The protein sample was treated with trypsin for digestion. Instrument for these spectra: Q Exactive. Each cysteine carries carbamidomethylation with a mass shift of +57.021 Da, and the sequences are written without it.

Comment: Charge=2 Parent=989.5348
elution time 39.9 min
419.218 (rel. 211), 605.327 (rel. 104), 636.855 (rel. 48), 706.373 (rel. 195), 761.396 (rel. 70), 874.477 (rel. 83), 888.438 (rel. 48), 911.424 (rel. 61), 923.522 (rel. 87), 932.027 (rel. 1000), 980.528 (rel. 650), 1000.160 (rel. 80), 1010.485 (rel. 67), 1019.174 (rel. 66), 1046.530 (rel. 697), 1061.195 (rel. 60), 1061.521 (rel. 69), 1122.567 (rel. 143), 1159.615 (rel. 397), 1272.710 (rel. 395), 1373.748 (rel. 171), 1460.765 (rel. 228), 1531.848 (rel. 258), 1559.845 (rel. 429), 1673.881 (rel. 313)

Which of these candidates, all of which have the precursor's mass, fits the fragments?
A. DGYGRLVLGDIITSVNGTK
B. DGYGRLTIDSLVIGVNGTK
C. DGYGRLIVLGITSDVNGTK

Pick A, DGYGRLVLGDIITSVNGTK. A count of matched b and y ions gives 14 for A, 5 for B and 6 for C.

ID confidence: confident
Identified fragments:
419.218 → y4
605.327 → y6
706.373 → y7
932.027 → y18^2+
761.396 → b7
874.477 → b8
1046.530 → b10
1159.615 → b11
1272.710 → b12
636.855 → b12^2+
1373.748 → b13
1460.765 → b14
1559.845 → b15
1673.881 → b16
923.522 → y18-NH3^2+
1531.848 → a15
980.528 → prec-H2O^2+